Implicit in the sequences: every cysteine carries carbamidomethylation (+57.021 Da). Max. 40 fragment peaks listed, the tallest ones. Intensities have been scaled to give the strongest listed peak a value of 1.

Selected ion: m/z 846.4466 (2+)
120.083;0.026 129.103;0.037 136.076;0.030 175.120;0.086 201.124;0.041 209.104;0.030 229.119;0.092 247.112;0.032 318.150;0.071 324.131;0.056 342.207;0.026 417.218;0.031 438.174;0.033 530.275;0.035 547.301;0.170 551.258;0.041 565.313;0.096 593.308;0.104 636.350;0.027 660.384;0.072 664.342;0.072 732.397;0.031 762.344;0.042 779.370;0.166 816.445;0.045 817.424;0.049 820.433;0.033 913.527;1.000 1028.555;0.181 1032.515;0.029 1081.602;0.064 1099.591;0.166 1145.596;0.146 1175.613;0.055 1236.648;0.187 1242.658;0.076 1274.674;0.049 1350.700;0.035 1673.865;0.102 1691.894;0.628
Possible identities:
1. VELNHADPGVLPAGFR | 0.99
Modified residues: none
Chemical formula: C76H118N22O22
Observed mass: 1690.879 Da
Marked peaks: 120.083 = imm. F, 175.120 = y(1), 201.124 = a(2), 209.104 = HA internal, 229.119 = b(2), 324.131 = HAD internal, 342.207 = b(3), 438.174 = NHAD internal, 530.275 = y(5)-NH3, 547.301 = y(5), 565.313 = a(5), 593.308 = b(5), 636.350 = a(6), 660.384 = y(6), 664.342 = b(6), 732.397 = y(14)++, 762.344 = b(7)-NH3, 779.370 = b(7), 913.527 = y(9), 1028.555 = y(10), 1032.515 = b(10), 1099.591 = y(11), 1145.596 = b(11), 1236.648 = y(12), 1242.658 = b(12), 1350.700 = y(13), 1691.894 = p

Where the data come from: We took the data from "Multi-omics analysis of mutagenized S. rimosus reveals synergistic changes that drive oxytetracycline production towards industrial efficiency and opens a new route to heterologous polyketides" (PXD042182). The sample was prepared from Streptomyces rimosus subsp. rimosus. Experimental condition: material: cells. Proteins were proteolysed with trypsin. Instrument: Q Exactive HF. Fragment peaks have been charge-reduced to 1+ wherever their charge could be determined.